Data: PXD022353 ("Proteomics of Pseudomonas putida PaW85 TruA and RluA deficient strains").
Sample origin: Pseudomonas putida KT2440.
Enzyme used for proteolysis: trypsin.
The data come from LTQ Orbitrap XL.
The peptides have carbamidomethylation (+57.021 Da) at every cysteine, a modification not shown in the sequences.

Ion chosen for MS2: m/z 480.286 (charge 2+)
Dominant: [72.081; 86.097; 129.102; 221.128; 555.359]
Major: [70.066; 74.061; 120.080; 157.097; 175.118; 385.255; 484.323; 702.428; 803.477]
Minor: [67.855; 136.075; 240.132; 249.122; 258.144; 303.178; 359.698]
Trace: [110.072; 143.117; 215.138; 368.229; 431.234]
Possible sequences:
  GVTFAVPLR - confident
PTMs: none | Formula: C45H74N12O11 | Backbone bonds with an ion: 6 of 8 | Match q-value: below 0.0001 | Protein's organism: Pseudomonas putida
Fragment matches: 555.359 y5, 86.097 immonium L/I, 129.102 a2, 72.081 immonium V, 221.128 internal-TF-CO, 385.255 y3, 702.428 y6, 484.323 y4, 70.066 immonium P, 803.477 y7, 175.118 y1, 120.080 immonium F, 157.097 b2, 74.061 immonium T, 249.122 internal-TF, 258.144 b3, 240.132 b3-H2O, 368.229 y3-NH3